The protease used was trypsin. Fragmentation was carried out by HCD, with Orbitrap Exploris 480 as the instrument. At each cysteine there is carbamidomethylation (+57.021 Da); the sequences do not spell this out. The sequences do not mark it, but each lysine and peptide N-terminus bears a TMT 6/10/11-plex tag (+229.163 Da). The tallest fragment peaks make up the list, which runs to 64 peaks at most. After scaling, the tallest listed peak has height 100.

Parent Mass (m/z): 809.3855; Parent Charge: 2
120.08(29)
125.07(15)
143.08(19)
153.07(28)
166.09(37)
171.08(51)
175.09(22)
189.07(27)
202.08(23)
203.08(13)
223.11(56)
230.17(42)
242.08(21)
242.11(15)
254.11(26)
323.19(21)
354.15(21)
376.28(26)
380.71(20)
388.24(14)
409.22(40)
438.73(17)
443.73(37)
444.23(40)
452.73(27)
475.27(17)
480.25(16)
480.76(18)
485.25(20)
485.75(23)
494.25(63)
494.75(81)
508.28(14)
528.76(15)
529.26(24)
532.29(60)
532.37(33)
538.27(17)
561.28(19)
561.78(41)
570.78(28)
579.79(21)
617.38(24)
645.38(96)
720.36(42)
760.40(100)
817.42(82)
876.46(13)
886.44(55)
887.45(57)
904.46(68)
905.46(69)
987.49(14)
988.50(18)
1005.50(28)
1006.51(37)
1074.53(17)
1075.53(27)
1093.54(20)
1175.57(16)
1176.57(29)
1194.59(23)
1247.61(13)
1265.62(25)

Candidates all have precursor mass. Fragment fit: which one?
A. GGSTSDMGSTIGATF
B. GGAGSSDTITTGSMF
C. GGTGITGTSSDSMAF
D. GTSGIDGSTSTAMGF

GTSGIDGSTSTAMGF, choice D. Matched b and y ions by option: 3 for A, 1 for B, 1 for C and 11 for D.

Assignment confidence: high, 99%
Explained peaks: imm F = 120.08, y_1 = 166.09, y_2 = 223.11, cleaved tag = 230.17, y_3 = 354.15, b_2 = 388.24, b_3 = 475.27, b_4 = 532.29, a_5 = 617.38, b_5 = 645.38, b_6 = 760.40, b_7 = 817.42, a_8 = 876.46, b_8-H2O = 886.44, b_8-H2O M+1 = 887.45, b_8 = 904.46, b_8 M+1 = 905.46, b_9-H2O = 987.49, b_9 = 1005.50, b_10-H2O = 1074.53, b_11-H2O = 1175.57